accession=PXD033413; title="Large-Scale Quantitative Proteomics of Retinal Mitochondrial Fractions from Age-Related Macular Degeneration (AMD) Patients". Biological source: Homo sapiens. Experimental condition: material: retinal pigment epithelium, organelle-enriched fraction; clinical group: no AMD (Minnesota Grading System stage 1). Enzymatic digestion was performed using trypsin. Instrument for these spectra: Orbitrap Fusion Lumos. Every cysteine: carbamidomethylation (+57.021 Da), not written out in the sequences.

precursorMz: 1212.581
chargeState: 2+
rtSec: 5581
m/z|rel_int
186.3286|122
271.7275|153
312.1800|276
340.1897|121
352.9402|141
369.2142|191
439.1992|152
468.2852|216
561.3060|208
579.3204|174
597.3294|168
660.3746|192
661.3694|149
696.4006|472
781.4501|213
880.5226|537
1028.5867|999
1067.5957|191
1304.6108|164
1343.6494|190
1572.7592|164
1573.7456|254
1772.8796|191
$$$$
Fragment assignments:
y2: 312.18
b3: 439.20
y12: 1343.65
y14: 1572.76
y16: 1772.88
Best candidate: FYQNVSITQGEGGFEINLDHR
Estimated probability: 90%
Modified residues: none; Molecular formula: C107H158N30O35; Monoisotopic mass: 2423.1506 Da; Share of listed intensity explained: 17%; Protein: ATP synthase mitochondrial F1 complex assembly factor 2 (ATPAF2, Q8N5M1); Protein positions: 49-69; Order not fixed by the main ion series: F1-Q3, N4-V5, S6-I7, T8-Q9, G10-D19, H20-R21